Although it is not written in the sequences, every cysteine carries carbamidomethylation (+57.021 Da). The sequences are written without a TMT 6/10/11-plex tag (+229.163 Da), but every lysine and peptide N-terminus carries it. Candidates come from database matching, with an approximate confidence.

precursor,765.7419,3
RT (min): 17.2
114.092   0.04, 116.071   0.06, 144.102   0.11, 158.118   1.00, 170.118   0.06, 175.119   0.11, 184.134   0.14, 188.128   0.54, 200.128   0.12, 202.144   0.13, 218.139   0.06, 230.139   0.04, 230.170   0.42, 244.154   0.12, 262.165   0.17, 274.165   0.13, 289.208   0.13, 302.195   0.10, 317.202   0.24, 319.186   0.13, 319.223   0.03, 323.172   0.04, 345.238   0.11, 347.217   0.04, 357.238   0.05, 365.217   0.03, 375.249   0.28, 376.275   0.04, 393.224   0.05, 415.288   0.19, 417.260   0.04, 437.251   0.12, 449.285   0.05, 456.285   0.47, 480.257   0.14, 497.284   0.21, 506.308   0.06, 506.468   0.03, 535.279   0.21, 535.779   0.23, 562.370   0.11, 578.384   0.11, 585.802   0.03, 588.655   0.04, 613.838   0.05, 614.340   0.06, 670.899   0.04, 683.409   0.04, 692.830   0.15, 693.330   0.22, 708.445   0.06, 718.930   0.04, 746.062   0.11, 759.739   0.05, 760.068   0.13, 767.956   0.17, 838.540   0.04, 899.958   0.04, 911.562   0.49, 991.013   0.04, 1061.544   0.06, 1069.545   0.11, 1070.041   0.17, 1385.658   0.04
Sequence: SPGTRPEDEADGKPPQR [probable, 90%]
Elemental formula: C91[13C]8H161N27[15N]2O33 | Cleavages seen: 5 of 16 | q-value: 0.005 | Organism: Mus musculus | Precursor neutral mass: 2294.204 Da | Stretches of unproven order: P2-D8, E9-D11, G12-K13, P14-Q16
Peak assignments: {"y(6)": 911.562, "y(6)++": 456.285, "intact tag": 230.170, "b(1)": 317.202, "b(8)++ isotope": 535.779, "b(11)++ isotope": 693.330, "b(8)++": 535.279, "y(4)": 497.284, "b(11)++": 692.830, "y(4)-NH3": 480.257, "a(1)": 289.208, "precursor-NH3+++": 760.068, "b(8)": 1069.545, "y(1)": 175.119, "y(9)++ isotope": 614.340, "y(9)++": 613.838, "precursor-H2O+++": 759.739, "PPQ internal": 323.172}

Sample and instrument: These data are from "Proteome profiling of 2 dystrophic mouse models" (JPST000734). The sample was sourced from Mus musculus. Sample conditions: strain: C57BL/6 background; material: tibialis anterior muscle; health: mixed: healthy and Duchenne muscular dystrophy models; multiplexed genotypes: wild type, mdx, mdx52 (3 mice each); fraction: IEF fraction 72. Digestion was done with trypsin. Fragmentation: HCD; instrument: Q Exactive.